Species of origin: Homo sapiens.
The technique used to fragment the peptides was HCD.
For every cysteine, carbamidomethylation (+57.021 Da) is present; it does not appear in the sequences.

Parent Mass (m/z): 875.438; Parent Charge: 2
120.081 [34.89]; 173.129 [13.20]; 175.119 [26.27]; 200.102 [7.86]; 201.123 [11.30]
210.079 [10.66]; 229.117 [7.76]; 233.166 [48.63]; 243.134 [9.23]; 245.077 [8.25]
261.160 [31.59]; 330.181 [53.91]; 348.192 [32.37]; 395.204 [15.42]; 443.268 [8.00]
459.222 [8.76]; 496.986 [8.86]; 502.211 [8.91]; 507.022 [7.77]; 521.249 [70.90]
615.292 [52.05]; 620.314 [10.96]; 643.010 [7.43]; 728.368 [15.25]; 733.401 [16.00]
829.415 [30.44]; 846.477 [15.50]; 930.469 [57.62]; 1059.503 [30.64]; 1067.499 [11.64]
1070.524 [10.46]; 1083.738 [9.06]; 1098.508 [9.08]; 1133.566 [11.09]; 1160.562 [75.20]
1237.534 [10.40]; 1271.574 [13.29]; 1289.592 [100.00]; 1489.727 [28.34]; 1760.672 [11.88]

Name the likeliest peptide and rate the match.
LFSIETETTIGYGYR
P(correct): 99%

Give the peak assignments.
immonium F (120.08), int SI-CO (173.13), y1 (175.12), int SI (201.12), a2 (233.17), int IE (243.13), b2 (261.16), b3-H2O (330.18), b3 (348.19), y3 (395.20), b4-H2O (443.27), y9-H2O 2+ (521.25), y5 (615.29), y6 (728.37), y7 (829.42), y8 (930.47), y9 (1059.50), y10 (1160.56), y11-H2O (1271.57), y11 (1289.59), y13 (1489.73)

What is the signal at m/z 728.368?
m/z 728.368 is y6: the last 6 residues (IGYGYR), charge 1+.

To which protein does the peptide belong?
G protein-activated inward rectifier potassium channel 2 (KCNJ6, P48051), residues 144 to 158.

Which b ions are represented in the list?
b2 and b3.